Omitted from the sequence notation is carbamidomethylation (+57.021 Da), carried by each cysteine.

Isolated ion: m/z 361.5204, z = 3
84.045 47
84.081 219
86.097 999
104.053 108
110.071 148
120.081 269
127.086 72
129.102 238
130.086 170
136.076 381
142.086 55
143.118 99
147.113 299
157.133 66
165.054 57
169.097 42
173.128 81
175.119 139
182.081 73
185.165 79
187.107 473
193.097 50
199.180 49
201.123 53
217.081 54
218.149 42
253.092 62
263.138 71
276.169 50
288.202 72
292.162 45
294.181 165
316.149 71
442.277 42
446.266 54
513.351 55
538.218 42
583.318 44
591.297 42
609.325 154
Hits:
1. DVADVHDIAK 0.90
Formula: C46H75N13O17
Monoisotopic mass: 1081.5404 Da
Error: -0.9 ppm
Matched intensity: 52%
Cleavages seen: 3 of 9
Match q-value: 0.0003
Precursor neutral mass: 1081.539 Da
Fragment assignments: {"y1 +K": 147.113, "y2 +A": 218.149, "y5 +HDI": 583.318, "y5++": 292.162, "y1-H2O": 129.102, "y1-NH3": 130.086, "y2-NH3": 201.123, "a2": 187.107, "internal HD": 253.092, "immonium K-NH3": 84.081, "immonium L/I": 86.097, "immonium H": 110.071}

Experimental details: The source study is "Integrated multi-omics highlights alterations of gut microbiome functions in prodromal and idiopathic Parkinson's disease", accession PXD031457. Sample conditions: organism: human gut metagenome; material: feces. The digestion used trypsin. Instrument | Q Exactive HF.